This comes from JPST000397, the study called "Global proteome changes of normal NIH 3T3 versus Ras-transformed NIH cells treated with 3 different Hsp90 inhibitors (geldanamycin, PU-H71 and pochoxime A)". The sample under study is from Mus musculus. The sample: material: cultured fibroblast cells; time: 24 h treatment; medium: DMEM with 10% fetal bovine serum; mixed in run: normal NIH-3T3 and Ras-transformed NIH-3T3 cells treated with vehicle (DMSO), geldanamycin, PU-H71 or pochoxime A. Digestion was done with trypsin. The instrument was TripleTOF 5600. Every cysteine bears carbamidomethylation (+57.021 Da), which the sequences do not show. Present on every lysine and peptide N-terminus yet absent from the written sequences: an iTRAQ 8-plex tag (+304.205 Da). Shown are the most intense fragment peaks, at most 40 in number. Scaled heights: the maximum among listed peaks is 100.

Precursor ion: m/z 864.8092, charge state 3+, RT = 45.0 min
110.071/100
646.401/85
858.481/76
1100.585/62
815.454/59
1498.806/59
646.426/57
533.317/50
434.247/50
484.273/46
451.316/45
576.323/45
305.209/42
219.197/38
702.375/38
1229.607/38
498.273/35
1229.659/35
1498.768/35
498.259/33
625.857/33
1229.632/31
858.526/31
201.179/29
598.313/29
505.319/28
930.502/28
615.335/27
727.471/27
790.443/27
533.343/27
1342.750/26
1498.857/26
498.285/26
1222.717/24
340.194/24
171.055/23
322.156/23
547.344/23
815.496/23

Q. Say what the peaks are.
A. immonium H at 110.071, cleaved tag at 305.209, b1 at 434.247, b6++ at 498.273, a2 at 505.319, b2 at 533.317, b8++ at 576.323, y5-NH3 at 598.313, y5 at 615.335, b9++ at 625.857, b3 at 646.401, y6 at 702.375, y15-H2O++ at 790.443, y7 at 815.454, b5 at 858.481, y8 at 930.502, y10 at 1100.585, y11 at 1229.632, y14 at 1498.806

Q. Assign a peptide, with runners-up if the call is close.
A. {"EVLPDHVGVLEGIDLSPEITR": "secure"}

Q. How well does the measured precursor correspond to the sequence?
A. The mass error is -2.1 ppm, as the calculated m/z is 864.8111.

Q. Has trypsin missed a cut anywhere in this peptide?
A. Missed sites: 0.